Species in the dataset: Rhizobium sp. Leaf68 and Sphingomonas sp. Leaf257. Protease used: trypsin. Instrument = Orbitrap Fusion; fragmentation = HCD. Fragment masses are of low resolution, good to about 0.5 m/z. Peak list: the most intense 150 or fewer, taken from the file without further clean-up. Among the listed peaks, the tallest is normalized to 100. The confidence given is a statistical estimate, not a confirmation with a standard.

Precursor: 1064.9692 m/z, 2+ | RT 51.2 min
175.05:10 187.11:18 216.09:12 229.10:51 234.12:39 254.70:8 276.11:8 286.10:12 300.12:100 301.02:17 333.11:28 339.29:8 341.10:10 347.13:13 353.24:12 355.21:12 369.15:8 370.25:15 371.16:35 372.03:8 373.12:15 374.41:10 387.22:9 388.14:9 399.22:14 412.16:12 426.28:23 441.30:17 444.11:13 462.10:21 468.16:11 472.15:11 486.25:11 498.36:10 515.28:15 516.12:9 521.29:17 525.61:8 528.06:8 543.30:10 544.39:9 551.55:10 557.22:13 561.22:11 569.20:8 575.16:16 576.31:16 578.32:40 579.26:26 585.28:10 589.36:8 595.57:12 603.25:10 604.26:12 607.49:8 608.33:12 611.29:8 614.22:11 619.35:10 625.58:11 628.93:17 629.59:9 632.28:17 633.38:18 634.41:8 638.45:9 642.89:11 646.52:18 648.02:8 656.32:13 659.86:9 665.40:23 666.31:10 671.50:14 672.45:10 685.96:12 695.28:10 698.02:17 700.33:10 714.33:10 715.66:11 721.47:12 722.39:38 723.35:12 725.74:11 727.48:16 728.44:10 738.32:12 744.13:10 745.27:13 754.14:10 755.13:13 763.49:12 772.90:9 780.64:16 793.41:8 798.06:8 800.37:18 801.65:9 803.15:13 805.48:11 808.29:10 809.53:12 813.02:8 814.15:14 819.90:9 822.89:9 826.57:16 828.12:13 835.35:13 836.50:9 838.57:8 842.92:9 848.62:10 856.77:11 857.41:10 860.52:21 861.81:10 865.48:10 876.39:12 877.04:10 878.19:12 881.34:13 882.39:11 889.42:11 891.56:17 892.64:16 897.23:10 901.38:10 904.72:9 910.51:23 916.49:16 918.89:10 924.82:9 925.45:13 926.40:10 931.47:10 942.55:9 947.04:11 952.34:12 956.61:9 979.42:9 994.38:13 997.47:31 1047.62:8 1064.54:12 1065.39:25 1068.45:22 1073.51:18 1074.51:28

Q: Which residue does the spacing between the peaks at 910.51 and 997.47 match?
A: Spacing 86.96 -> serine (S), residue mass 87.03.

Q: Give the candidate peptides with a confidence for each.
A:
1. IDAVSGMADGGSASGMGSGGMVSK [99%]

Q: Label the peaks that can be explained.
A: b3 300.12, b2 229.10, y6 578.32, y2 234.12, y8 722.39, a4 371.16, y11 997.47, y10 910.51, y7 665.40, y12 1068.45, y5 521.29, a6 515.28, b4 399.22, b8 745.27, b7-H2O 656.32, y8 isotope 723.35, b5 486.25, a10 889.42, b6 543.30, y7 isotope 666.31

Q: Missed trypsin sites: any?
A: Zero.

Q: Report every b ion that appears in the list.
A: b2, b3, b4, b5, b6 and b8.

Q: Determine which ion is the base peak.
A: At m/z 300.12: b3, corresponding to the first 3 residues (IDA), charge 1+.